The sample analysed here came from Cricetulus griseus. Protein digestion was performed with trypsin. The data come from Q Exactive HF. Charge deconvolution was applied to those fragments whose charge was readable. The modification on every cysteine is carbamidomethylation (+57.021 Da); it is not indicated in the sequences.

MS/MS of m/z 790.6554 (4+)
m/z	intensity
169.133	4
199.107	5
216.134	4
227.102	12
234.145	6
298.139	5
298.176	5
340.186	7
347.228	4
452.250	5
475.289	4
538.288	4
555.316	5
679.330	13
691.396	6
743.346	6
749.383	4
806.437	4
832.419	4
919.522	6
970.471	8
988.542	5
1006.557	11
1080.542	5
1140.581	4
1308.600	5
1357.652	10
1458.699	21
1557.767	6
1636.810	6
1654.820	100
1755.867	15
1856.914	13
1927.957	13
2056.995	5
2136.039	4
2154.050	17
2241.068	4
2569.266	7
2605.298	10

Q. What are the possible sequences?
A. SKPELPPGLSPEATTPVTPCRPEGGEAGLSK (confidence 99%)

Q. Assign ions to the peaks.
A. 199.107 is b2-NH3, 216.134 is b2, 227.102 is internal-PE, 234.145 is y2, 298.139 is internal-PEA, 298.176 is internal-LSP, 340.186 is internal-PEL, 347.228 is y3, 452.250 is internal-PPGLS, 475.289 is y5, 538.288 is b5-NH3, 555.316 is b5, 679.330 is y13++, 806.437 is b8, 919.522 is b9, 988.542 is b10-H2O, 1006.557 is b10, 1357.652 is y13, 1458.699 is y14, 1557.767 is y15, 1636.810 is y16-H2O, 1654.820 is y16, 1755.867 is y17, 1856.914 is y18, 1927.957 is y19, 2056.995 is y20, 2136.039 is y21-H2O, 2154.050 is y21, 2241.068 is y22, 2605.298 is y26

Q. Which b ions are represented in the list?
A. b2, b5, b8, b9 and b10.

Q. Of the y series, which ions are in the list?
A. y2, y3, y5, y13, y14, y15, y16, y17, y18, y19, y20, y21, y22 and y26.

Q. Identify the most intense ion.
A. The peak at m/z 1654.820 is assigned to y16, which represents the last 16 residues (PVTPCRPEGGEAGLSK), charge 1+.